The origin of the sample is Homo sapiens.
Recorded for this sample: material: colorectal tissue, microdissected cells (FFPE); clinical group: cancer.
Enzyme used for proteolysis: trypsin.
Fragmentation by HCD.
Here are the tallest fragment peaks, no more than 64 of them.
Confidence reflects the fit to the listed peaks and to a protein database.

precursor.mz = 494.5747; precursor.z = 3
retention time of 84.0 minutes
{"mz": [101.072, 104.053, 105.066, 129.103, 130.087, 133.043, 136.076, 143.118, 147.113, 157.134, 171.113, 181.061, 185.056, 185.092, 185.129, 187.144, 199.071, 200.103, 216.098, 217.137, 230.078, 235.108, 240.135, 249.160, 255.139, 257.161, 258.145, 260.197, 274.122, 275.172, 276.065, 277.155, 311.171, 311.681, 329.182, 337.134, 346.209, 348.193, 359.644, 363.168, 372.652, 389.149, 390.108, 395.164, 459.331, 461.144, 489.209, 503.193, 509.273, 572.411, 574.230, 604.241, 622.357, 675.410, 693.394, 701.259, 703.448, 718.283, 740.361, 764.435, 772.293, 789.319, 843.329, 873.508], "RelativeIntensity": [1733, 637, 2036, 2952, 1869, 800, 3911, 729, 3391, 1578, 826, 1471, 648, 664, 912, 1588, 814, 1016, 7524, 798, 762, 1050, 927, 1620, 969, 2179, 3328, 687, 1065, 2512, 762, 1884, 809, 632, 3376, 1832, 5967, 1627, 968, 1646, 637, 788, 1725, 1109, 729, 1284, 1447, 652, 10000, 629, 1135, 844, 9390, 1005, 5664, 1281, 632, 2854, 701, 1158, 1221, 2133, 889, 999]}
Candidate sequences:
1. SQIC(cam)DNAALYAQK | very strong
Calculated monoisotopic mass: 1480.6980 Da | Matched intensity: 82% | Source protein: Exportin-2 (CSE1L, P55060) | Neutral mass: 1480.702 Da | Order not fixed by the main ion series: S1-Q2
Ion assignments: 101.072 imm(Q) | 129.103 y1-H2O | 130.087 y1-NH3 | 133.043 imm(C(cam)) | 136.076 imm(Y) | 147.113 y1 | 157.134 int AL-CO | 185.129 int AL | 199.071 b2-NH3 | 200.103 int AQ | 216.098 b2 | 230.078 int DN | 235.108 int YA | 249.160 int LY-CO | 255.139 y4++ | 257.161 y2-H2O | 258.145 y2-NH3 | 274.122 int IC(cam) | 275.172 y2 | 276.065 int C(cam)D | 277.155 int LY | 311.171 b3-H2O | 311.681 y5++ | 329.182 b3 | 346.209 y3 | 348.193 int ALY | 363.168 int YAQ | 389.149 int IC(cam)D | 390.108 int C(cam)DN | 461.144 int C(cam)DNA | 489.209 b4 | 503.193 int IC(cam)DN | 509.273 y4 | 604.241 b5 | 622.357 y5 | 693.394 y6 | 701.259 b6-NH3 | 718.283 b6 | 764.435 y7 | 772.293 b7-NH3 | 789.319 b7 | 843.329 b8-NH3